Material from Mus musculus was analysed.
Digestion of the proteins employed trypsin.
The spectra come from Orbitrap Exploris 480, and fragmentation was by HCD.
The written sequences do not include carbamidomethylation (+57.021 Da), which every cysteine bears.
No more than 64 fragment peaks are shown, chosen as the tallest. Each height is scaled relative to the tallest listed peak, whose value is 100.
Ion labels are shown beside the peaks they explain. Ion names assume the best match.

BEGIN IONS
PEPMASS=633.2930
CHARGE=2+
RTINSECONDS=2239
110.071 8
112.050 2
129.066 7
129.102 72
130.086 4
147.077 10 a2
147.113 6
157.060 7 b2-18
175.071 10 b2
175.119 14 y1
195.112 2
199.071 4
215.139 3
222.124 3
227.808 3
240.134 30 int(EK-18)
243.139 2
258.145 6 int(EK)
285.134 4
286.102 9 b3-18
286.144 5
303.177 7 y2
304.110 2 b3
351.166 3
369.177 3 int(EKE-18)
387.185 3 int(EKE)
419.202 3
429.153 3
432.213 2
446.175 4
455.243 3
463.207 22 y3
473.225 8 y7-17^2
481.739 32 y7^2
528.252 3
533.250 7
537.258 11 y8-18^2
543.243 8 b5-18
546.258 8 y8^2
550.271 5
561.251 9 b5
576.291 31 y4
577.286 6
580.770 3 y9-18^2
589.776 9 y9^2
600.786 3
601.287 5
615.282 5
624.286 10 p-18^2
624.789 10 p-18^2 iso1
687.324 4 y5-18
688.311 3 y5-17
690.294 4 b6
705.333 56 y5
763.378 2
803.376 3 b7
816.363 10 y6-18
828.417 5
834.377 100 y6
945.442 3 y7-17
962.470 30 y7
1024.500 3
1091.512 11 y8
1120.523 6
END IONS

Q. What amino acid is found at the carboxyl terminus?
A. R (arginine).

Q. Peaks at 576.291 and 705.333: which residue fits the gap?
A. Peak-to-peak difference 129.042; matches glutamate (E), residue mass 129.043.

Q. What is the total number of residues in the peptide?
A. 10 residues in total.

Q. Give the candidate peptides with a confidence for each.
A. SSEKEELCQR
How sure: 99%

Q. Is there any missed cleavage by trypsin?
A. Cleavage did not occur after K4; the total is 1.

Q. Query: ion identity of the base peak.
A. The peak at m/z 834.377 is assigned to y6, which represents the last 6 residues (EELCQR), charge 1+.

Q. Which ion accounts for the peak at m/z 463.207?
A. m/z: 463.207 | Ion: y3 | Description: the last 3 residues (CQR), charge 1+